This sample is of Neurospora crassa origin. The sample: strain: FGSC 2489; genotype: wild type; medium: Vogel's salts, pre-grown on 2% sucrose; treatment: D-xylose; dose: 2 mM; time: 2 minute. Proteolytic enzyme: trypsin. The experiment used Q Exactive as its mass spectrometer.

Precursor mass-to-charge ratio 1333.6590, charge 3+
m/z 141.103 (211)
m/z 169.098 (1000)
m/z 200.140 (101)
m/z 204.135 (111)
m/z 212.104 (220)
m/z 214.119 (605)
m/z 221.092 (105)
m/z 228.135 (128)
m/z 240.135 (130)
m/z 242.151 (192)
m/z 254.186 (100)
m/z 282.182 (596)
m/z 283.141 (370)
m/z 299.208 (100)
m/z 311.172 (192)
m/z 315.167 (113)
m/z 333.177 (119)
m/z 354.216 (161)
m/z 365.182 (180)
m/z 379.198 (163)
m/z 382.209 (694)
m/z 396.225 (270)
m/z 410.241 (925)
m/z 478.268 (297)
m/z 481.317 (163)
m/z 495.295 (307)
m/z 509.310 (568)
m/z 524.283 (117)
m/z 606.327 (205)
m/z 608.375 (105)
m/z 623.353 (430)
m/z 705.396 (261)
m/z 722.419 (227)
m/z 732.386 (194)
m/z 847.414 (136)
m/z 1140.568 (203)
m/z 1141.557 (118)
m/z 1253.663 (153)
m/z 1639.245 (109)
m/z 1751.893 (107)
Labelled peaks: 204.135 = y2 +GK, 333.177 = y3 +E, 732.386 = y7, 847.414 = y8 +D, 1140.568 = y11 +GHV, 1253.663 = y12 +I, 214.119 = b2 +VN, 311.172 = b3 +P, 382.209 = b4 +A, 495.295 = b5 +I, 623.353 = b6 +Q, 722.419 = b7 +V, 315.167 = y3-H2O, 365.182 = b4-NH3, 478.268 = b5-NH3, 606.327 = b6-NH3, 705.396 = b7-NH3, 354.216 = a4, 141.103 = internal-PA-CO, 169.098 = internal-PA, 200.140 = internal-QV-CO, 212.104 = internal-NP, 228.135 = internal-QV, 242.151 = internal-IQ, 282.182 = internal-PAI, 283.141 = internal-NPA, 396.225 = internal-NPAI, 410.241 = internal-PAIQ, 509.310 = internal-PAIQV
Likeliest peptide: VNPAIQVPTLC[Carbamidomethyl]GNMYC[Carbamidomethyl]GSVWGGLASIIGHVDSAQLEGK - very likely
PTMs: carbamidomethylation on C11 and carbamidomethylation on C16
Chemical formula: C174H276N48O54S3
Calculated mass: 3997.9489 Da
Mass error: +1.6 ppm
Intensity explained: 87%
Bond coverage: 12 of 37
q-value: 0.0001
Residues whose order the peaks leave open: V1-N2, P8-I26, G28-V30, S32-L35, G37-K38